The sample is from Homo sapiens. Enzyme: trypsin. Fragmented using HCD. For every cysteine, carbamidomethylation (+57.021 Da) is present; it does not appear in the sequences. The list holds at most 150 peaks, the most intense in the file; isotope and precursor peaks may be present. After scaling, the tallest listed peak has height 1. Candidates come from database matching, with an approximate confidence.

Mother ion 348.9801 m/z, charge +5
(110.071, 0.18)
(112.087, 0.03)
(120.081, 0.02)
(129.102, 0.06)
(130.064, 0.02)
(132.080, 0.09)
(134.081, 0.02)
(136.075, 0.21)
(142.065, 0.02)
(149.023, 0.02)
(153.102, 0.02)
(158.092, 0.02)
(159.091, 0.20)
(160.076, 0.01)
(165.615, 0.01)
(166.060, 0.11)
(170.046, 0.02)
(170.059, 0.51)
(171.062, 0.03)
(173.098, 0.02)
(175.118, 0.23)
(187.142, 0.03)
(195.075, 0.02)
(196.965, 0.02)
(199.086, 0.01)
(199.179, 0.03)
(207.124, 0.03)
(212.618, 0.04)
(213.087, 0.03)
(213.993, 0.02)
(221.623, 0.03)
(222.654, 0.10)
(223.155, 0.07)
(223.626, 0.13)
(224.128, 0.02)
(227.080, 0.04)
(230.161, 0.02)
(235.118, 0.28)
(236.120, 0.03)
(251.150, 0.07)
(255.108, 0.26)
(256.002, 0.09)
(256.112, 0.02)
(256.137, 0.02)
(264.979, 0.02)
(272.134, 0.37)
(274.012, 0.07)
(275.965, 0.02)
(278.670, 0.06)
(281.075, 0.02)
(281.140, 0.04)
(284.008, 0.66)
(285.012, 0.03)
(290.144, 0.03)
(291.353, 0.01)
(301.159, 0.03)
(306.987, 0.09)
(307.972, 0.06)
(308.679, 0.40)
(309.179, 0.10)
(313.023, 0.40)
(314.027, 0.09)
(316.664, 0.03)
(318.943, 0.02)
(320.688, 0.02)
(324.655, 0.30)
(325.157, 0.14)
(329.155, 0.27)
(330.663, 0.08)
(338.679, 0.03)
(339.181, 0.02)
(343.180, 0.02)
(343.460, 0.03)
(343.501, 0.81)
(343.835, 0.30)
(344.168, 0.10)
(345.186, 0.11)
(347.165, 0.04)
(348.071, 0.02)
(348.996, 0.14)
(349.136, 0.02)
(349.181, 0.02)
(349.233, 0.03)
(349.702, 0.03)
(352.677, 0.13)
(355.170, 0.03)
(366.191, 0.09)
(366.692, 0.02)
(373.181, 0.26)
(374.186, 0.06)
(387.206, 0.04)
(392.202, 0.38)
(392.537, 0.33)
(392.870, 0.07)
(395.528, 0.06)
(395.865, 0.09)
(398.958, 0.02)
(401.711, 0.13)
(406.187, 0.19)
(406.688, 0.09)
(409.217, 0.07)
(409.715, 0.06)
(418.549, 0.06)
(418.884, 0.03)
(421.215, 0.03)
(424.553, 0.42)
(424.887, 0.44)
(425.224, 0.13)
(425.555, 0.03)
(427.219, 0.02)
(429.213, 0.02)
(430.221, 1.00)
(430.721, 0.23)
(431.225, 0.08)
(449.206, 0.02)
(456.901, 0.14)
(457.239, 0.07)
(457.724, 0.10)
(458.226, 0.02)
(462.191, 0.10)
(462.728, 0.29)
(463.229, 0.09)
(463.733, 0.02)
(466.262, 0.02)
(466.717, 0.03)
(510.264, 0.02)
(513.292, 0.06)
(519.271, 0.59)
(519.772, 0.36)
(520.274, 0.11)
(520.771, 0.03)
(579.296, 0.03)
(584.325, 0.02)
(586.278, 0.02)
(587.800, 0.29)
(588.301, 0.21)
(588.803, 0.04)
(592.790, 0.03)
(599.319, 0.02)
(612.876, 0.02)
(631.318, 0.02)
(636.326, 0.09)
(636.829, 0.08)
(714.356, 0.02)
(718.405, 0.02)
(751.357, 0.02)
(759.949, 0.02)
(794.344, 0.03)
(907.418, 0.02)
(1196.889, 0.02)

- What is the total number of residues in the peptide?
  14 residues.

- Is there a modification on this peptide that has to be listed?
  Negative.

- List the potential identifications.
  DRTPPHLLYSDRDR
Estimated confidence: near certain, 99%

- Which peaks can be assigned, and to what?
  519.27  y8++
424.89  y10+++ isotope
424.55  y10+++
392.20  y9+++
272.13  b2+
519.77  y8++ isotope
392.54  y9+++ isotope
324.66  y5++
462.73  y7++
587.80  y9++
255.11  b2-NH3+
373.18  b3+
175.12  y1+
136.08  imm Y
588.30  y9++ isotope
406.19  y6++
110.07  imm H
456.90  y11+++
325.16  y5++ isotope
223.63  y3++
352.68  b6++
425.22  y10+++ 2nd isotope
345.19  a3+
520.27  y8++ 2nd isotope
636.33  y10++
463.23  y7++ isotope
406.69  y6++ isotope
636.83  y10++ isotope
457.24  y11+++ isotope
392.87  y9+++ 2nd isotope
409.22  b7++
374.19  b3+ isotope
409.72  b7++ isotope
588.80  y9++ 2nd isotope
281.14  y4++
425.56  y10+++ 3rd isotope
794.34  y6-NH3+
355.17  b3-H2O+
520.77  y8++ 3rd isotope
112.09  imm R-NH3
290.14  y2+
463.73  y7++ 2nd isotope
907.42  y7-NH3+
256.11  b2-NH3+ isotope
510.26  y8-H2O++
224.13  y3++ isotope
158.09  y1-NH3+

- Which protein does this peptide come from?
  Putative RNA-binding protein 15B (RBM15B, Q8NDT2), residues 530 to 543.

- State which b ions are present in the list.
  b2, b3, b6 and b7.